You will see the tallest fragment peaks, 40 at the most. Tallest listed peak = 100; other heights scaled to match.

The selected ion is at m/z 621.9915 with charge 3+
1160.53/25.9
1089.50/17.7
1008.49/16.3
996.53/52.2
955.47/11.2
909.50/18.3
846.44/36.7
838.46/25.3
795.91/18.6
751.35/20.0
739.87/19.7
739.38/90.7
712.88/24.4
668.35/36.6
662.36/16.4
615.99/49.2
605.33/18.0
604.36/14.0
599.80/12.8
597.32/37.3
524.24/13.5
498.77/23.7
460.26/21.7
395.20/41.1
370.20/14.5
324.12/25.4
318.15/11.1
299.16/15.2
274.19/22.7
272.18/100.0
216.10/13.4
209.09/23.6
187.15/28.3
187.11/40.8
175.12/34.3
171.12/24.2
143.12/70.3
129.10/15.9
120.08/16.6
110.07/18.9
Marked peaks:
y1+ +R	175.12
y2+ +V	274.19
y4+ +GE	460.26
y5+ +H	597.32
y5++	299.16
y6+ +A	668.35
y7++ +A	370.20
y8+ +V	838.46
y9+ +A	909.50
y10+ +S	996.53
y10++	498.77
y12++ +NV	605.33
y13++ +N	662.36
y14++ +T	712.88
b2-NH3+	209.09
b3-NH3+	324.12
b5-NH3+	524.24
b7-H2O+	751.35
b10-H2O+	1008.49
precursor-H2O+++	615.99
internal AV-CO	143.12
internal AV	171.12
internal VS	187.11
internal TN	216.10
imm(H)	110.07
Suggested sequence: QPDVTNNVSAVAAHGEVR - almost certain, 99%
Modified residues: none | Mass error: +15.6 ppm | Protein match: Cytidylate kinase (cmk, A0A7Z8CXC5) | Protein positions: 93-110 | Organism: Carnobacterium divergens | Precursor neutral mass: 1862.953 Da

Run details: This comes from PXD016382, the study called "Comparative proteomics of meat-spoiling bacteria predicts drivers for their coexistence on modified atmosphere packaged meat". The sample: material: bacterial cells; medium: meat simulation medium; time: exponential growth phase. Proteins were cut into peptides with trypsin. The peptide ions were fragmented by HCD; the mass spectrometer was Q Exactive HF-X.